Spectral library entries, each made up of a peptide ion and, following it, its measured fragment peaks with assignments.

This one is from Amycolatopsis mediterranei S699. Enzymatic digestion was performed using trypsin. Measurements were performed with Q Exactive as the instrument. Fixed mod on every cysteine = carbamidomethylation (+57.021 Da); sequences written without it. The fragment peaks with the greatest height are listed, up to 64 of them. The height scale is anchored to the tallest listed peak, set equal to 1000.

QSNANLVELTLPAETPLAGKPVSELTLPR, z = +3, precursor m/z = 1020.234
  213.087 : 63
  216.098 : 66 = b2
  272.171 : 117 = y2
  298.139 : 126 = internal PAE
  300.156 : 65
  313.115 : 155 = b3-17
  345.215 : 119
  384.150 : 128 = b4-17
  399.186 : 151 = internal PAET
  441.196 : 45
  459.258 : 50
  467.298 : 68 = internal PLAGK
  470.199 : 48
  498.197 : 204 = b5-17
  500.249 : 62
  512.272 : 51
  515.220 : 51 = b5
  557.290 : 120
  593.272 : 45
  594.255 : 42
  611.278 : 586 = b6-17
  628.307 : 70 = b6
  665.315 : 48
  693.317 : 45
  709.367 : 43 = b7-18
  710.347 : 155 = b7-17
  713.386 : 90
  726.370 : 68
  739.443 : 162 = y14^2
  784.419 : 68
  789.964 : 57 = y15^2
  815.468 : 44 = y7
  838.409 : 42 = b8-18
  855.452 : 50
  856.433 : 61
  865.474 : 116
  938.533 : 1000 = y18^2
  995.074 : 219 = y19^2
  1011.578 : 574 = y9
  1014.226 : 48 = p-18^3
  1014.557 : 203 = p-17^3
  1014.879 : 116
  1045.583 : 181 = y20^2
  1102.132 : 173 = y21^2
  1139.662 : 50 = y10
  1147.588 : 45
  1157.650 : 61 = y22-18^2
  1166.661 : 394 = y22^2
  1196.705 : 261 = y11
  1197.690 : 151
  1198.609 : 51
  1216.207 : 221 = y23^2
  1217.185 : 133
  1240.615 : 41
  1267.728 : 58 = y12
  1273.205 : 48
  1317.629 : 61
  1451.736 : 431
  1477.880 : 406 = y14
  1480.693 : 60
  1578.918 : 68 = y15
  1627.771 : 50
  1876.077 : 243 = y18
  1877.048 : 240
Match probability: 99%

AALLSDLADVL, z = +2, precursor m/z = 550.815
  86.097 : 1000 = Imm-L/I
  88.040 : 27 = Imm-D
  115.087 : 66 = a2
  123.081 : 69
  132.102 : 561 = y1
  143.081 : 109 = b2
  187.072 : 36 = internal AD
  187.108 : 141 = internal DV-28
  199.180 : 31
  201.123 : 30 = internal LS
  210.025 : 28
  211.144 : 80
  215.102 : 85 = internal DV
  231.170 : 108 = y2
  256.165 : 391 = b3
  286.139 : 26 = internal ADV
  300.155 : 78 = internal DLA
  316.149 : 108 = internal LSD
  341.254 : 91 = a4
  343.198 : 26
  369.249 : 108 = b4
  387.186 : 26 = internal SDLA
  399.221 : 22 = y4-18
  415.181 : 36 = internal DLAD
  429.235 : 63 = internal LLSD
  440.212 : 29
  456.280 : 39 = b5
  458.227 : 31
  484.202 : 35
  500.271 : 28
  502.214 : 130
  553.297 : 72 = b6-18
  571.308 : 171 = b6
  587.308 : 21
  601.286 : 24
  613.353 : 22
  615.298 : 28
  642.346 : 34
  656.393 : 26 = a7
  666.383 : 26 = b7-18
  684.386 : 102 = b7
  755.420 : 31
  870.449 : 35 = b9
Match probability: 99%

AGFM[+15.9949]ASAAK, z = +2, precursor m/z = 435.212
  70.066 : 77
  72.081 : 72
  74.060 : 64
  84.045 : 57
  84.081 : 137 = Imm-K-17
  86.097 : 187
  101.071 : 116 = a2
  102.054 : 16
  110.071 : 25
  120.081 : 1000 = Imm-F
  129.066 : 148 = b2
  129.102 : 218 = y1-18
  130.086 : 100 = y1-17
  136.075 : 24
  143.117 : 17
  147.112 : 191 = y1
  154.086 : 20
  171.112 : 20
  175.118 : 68
  177.102 : 302 = internal GF-28
  178.052 : 20
  187.144 : 90
  197.127 : 15
  203.117 : 18
  205.096 : 76 = internal GF
  208.681 : 51
  212.101 : 39
  214.086 : 142
  215.139 : 41
  218.149 : 107 = y2
  219.079 : 42 = internal M[+15.9949]A
  221.127 : 22
  231.112 : 48
  265.649 : 23 = y6-64^2
  276.133 : 126 = b3
  278.128 : 23
  289.186 : 90 = y3
  295.109 : 49 = internal FM[+15.9949]
  297.648 : 56 = y6^2
  339.184 : 146 = y7-64^2
  352.130 : 43 = internal GFM[+15.9949]
  367.695 : 96 = y8-64^2
  371.182 : 210 = y7^2
  376.219 : 170 = y4
  394.209 : 16
  399.693 : 23 = y8^2
  403.211 : 57 = p-64^2
  423.169 : 24 = b4
  429.246 : 20 = y5-18
  447.255 : 516 = y5
  483.267 : 41
  503.262 : 16
  517.239 : 15 = b6-64
  530.291 : 280 = y6-64
  555.253 : 54
  576.273 : 21 = y6-18
  594.290 : 465 = y6
  620.305 : 19
  656.299 : 38
  677.363 : 73 = y7-64
  734.377 : 75 = y8-64
  741.353 : 65 = y7
  756.356 : 18
  798.372 : 85 = y8
Match probability: 99%

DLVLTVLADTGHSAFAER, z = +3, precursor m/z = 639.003
  173.128 : 136
  175.119 : 89 = y1
  185.164 : 137 = internal LV-28
  197.128 : 33 = internal LT-18
  201.123 : 1000 = a2
  207.605 : 224
  213.159 : 100 = internal LV
  215.140 : 55 = internal LT
  229.118 : 746 = b2
  296.196 : 200 = internal VLT-18
  299.142 : 29
  314.207 : 112 = internal VLT
  328.186 : 324 = b3
  488.234 : 118 = y9^2
  488.320 : 32
  522.267 : 38 = y4
  545.749 : 93 = y10^2
  581.270 : 176 = y11^2
  593.303 : 53 = y5
  680.335 : 160 = y6
  687.343 : 147 = y13^2
  737.872 : 222 = y14^2
  738.364 : 59
  785.397 : 41 = y15-18^2
  794.409 : 175 = y15^2
  817.392 : 53 = y7
  843.944 : 33 = y16^2
  874.410 : 160 = y8
  931.573 : 41
  975.454 : 226 = y9
  1090.498 : 229 = y10
  1091.482 : 91
  1161.526 : 318 = y11
  1274.606 : 166 = y12
Match probability: 99%